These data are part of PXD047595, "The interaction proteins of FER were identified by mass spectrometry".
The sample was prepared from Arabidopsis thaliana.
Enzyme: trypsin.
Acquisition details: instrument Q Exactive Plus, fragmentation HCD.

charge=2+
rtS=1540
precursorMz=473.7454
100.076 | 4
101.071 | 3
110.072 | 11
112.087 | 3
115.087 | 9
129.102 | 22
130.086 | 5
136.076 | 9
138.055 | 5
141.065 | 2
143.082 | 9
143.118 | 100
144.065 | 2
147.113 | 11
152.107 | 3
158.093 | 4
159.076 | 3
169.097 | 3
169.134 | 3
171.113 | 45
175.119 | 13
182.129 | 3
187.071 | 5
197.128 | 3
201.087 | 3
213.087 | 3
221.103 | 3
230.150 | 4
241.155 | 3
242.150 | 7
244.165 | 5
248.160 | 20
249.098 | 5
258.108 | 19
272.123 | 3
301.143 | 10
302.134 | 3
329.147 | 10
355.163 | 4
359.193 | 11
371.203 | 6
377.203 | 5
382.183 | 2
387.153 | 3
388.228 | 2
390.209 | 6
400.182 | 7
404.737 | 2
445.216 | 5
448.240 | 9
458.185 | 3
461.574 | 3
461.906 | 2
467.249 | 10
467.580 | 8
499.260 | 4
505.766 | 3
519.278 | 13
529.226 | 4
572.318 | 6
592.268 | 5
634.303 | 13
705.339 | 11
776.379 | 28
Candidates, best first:
1) AVAADAAETK	0.99
Modifications: none
Precursor mass error: -0.5 ppm
Explained intensity: 67%
Bonds covered: 8 of 9
Organism: Arabidopsis thaliana
Measured neutral mass: 945.476 Da
Residues whose order the peaks leave open: A1-V2
Fragment annotation: 115.087: internal AA-CO | 129.102: y1-H2O | 130.086: y1-NH3 | 143.082: internal AA | 143.118: a2 | 147.113: y1 | 159.076: internal AD-CO | 171.113: b2 | 187.071: internal AD | 201.087: internal AE | 230.150: y2-H2O | 242.150: b3 | 248.160: y2 | 258.108: internal AAD | 272.123: internal AAE | 302.134: internal AET | 329.147: internal AADA | 359.193: y3-H2O | 377.203: y3 | 387.153: internal DAAE | 448.240: y4 | 519.278: y5 | 634.303: y6 | 705.339: y7 | 776.379: y8